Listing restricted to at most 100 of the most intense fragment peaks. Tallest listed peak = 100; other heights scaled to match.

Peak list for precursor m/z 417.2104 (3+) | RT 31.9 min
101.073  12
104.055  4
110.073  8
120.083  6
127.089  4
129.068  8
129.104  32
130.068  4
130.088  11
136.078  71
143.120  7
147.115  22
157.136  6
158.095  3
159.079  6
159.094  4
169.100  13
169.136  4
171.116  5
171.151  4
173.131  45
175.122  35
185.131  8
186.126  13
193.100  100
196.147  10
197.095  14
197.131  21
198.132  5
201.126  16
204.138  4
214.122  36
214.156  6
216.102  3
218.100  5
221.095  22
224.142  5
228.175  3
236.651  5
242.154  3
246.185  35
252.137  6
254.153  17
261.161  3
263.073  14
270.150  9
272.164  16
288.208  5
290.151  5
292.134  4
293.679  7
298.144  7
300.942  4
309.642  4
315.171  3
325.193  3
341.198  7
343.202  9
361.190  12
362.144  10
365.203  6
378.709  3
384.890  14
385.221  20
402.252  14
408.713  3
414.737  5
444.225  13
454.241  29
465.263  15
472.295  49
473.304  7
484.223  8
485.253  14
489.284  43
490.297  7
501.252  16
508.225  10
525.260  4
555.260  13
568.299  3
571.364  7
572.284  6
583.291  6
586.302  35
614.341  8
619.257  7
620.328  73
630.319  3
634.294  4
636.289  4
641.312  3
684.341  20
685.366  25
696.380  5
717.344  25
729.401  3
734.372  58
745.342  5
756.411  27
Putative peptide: KGEWIQM(+15.99)ADR
Estimated probability: 90%
Monoisotopic mass: 1248.5921 Da | Precursor mass error: +13.8 ppm | Share of listed intensity explained: 14% | Backbone bonds with an ion: 8 of 9 | Species: Brochothrix thermosphacta | Precursor neutral mass: 1248.609 Da | Residues whose order the peaks leave open: K1-G2
Fragment assignments:
y1 175.12
b4 501.25
b2 186.13
b2-NH3 169.10
y4-CH4SO 444.23
y3 361.19
Imm-Q 101.07
y4 508.23
b4-NH3 484.22
b5 614.34
b3-NH3 298.14
y5-NH3 619.26
y5-CH4SO 572.28
y2 290.15
Imm-W 159.09
Imm-M 104.06
y5-H2O 2+ 309.64
y5 636.29
y1-NH3 158.10
b3 315.17
Another precursor seems to contribute: VNMSNIR (2+), giving b2 214.12, y2 288.21, y3 402.25, y4 489.28, y5 620.33, y6 734.37

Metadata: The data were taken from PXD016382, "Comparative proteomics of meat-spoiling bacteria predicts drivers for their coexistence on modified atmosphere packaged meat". Sample details: material: bacterial cells; medium: meat simulation medium; time: exponential growth phase. Digested with trypsin. Instrument: Q Exactive HF-X (fragmentation by HCD).